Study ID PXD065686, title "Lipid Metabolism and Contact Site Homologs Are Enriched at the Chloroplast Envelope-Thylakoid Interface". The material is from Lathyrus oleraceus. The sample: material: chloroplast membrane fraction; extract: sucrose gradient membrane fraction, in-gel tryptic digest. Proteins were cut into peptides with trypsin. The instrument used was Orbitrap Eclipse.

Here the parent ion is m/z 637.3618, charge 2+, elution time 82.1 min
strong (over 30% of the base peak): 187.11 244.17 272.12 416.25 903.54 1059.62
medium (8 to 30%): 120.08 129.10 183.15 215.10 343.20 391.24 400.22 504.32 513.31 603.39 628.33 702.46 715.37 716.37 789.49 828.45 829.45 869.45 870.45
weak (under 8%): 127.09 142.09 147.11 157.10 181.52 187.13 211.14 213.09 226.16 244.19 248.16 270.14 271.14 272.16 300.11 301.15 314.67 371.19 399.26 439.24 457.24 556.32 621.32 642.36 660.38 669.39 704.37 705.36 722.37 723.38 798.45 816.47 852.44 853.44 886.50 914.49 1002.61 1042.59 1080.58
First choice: DVGVNSVVLFPK - 99%
Modified residues: none; Elemental formula: C59H96N14O17; Calculated monoisotopic mass: 1272.7078 Da; Mass error: +1.0 ppm; Share of listed intensity explained: 66%; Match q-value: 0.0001
Ions assigned: immonium F = 120.08; y1-H2O = 129.10; y1 = 147.11; internal VG = 157.10; a2 = 187.11; b2 = 215.10; y2-H2O = 226.16; y2 = 244.17; internal GVN = 271.14; b3 = 272.12; internal VNS = 301.15; a4 = 343.20; b4 = 371.19; y3 = 391.24; internal SVVL = 399.26; internal VNSV = 400.22; y4 = 504.32; y5 = 603.39; y6 = 702.46; y7 = 789.49; y8-NH3 = 886.50; y8 = 903.54; y9 = 1002.61; y10-NH3 = 1042.59; y10 = 1059.62
Probably co-isolated: KYSEITFPILSPDPATK [z=3] - y2 = 248.16; y4 = 416.25; y6 = 628.33; y7 = 715.37; b6 = 722.37; y8 = 828.45; b7 = 869.45